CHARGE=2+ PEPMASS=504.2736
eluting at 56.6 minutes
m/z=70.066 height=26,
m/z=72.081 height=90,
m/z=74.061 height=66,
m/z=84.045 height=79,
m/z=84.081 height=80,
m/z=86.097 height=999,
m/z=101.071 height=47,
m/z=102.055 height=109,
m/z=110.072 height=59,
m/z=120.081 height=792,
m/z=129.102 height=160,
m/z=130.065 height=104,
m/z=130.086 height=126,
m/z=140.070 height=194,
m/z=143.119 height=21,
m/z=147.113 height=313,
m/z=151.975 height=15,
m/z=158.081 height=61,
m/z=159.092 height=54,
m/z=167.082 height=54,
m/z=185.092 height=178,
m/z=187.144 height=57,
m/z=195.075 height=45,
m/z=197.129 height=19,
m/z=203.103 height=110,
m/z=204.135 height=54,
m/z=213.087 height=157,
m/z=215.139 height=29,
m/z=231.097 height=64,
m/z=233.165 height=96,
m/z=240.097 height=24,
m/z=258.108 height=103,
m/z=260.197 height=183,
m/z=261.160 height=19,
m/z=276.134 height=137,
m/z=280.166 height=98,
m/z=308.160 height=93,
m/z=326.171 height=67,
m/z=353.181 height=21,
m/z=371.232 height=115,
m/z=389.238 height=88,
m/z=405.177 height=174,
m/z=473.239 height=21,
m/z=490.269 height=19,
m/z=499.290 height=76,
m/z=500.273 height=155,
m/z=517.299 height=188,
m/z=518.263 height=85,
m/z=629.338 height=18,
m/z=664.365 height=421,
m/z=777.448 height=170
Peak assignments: y1 +K = 147.113; y2 +I = 260.197; y3 +E = 389.238; y4 +Q = 517.299; y5 +F = 664.365; y6 +L = 777.448; b2 +ET = 231.097; y1-H2O = 129.102; y1-NH3 = 130.086; y3-H2O = 371.232; y4-H2O = 499.290; y4-NH3 = 500.273; b2-H2O = 213.087; b3-H2O = 326.171; b4-H2O = 473.239; a1 = 102.055; a2 = 203.103; int. TL-CO = 187.144; int. TL-H2O = 197.129; int. TL = 215.139; int. LF-CO = 233.165; int. QE-H2O = 240.097; int. QE = 258.108; int. LF = 261.160; int. FQ = 276.134; int. FQE = 405.177; int. TLFQ = 490.269; int. LFQE = 518.263; imm T = 74.061; imm E-H2O = 84.045; imm K-NH3 = 84.081; imm L/I = 86.097; imm Q = 101.071; imm F = 120.081
ID: ETLFQEIK
Conf.: secure
Formula: C46H74N10O15
Calculated monoisotopic mass: 1006.5335 Da
Error: -0.9 ppm
Bonds covered: 6 of 7
Residues whose order the peaks leave open: E1-T2

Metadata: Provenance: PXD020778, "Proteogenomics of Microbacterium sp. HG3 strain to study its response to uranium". Source species: Microbacterium sp. Conditions of this sample: strain: HG3. The proteins underwent trypsin digestion. Instrument: Q Exactive HF.